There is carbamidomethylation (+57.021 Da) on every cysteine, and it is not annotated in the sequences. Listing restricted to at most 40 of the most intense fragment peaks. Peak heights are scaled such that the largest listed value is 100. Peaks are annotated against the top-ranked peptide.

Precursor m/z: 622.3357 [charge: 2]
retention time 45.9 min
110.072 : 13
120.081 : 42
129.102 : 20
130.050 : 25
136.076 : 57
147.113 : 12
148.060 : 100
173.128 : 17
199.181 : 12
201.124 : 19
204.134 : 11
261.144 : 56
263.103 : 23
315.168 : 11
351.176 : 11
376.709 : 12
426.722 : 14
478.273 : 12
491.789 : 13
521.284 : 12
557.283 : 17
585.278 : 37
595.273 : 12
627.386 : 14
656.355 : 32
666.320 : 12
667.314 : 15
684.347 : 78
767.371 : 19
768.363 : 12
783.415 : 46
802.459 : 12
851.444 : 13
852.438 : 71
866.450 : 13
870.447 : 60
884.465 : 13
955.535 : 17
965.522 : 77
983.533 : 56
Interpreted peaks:
148.060: y1 +E
261.144: y2 +I
585.278: b5
684.347: b6 +V
783.415: b7 +V
870.447: b8 +S
983.533: b9 +L
130.050: y1-18
667.314: b6-17
852.438: b8-18
426.722: b8-18^2
965.522: b9-18
557.283: a5
656.355: a6
955.535: a9
173.128: SL-28 internal
201.124: SL internal
351.176: NHV internal
110.072: immonium H
136.076: immonium Y
Hits:
1. YGLNHVVSLIE: very high, 99%
Modifications: none | Calculated monoisotopic mass: 1242.6608 Da | Explained intensity: 73% | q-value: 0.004 | Species: Saccharomyces cerevisiae | Precursor neutral mass: 1242.657 Da

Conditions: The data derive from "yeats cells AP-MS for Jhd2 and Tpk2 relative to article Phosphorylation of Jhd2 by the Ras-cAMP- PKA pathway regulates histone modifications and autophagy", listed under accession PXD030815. Species of origin: Saccharomyces cerevisiae. Sample details: material: affinity-purified protein complexes from cell lysate; medium: YPD rich medium; time: grown to OD600 1.0; extract: anti-FLAG or IgG bead affinity purification, on-bead trypsin digest. The digesting enzyme was trypsin. Instrument: Q Exactive HF; fragmentation: HCD.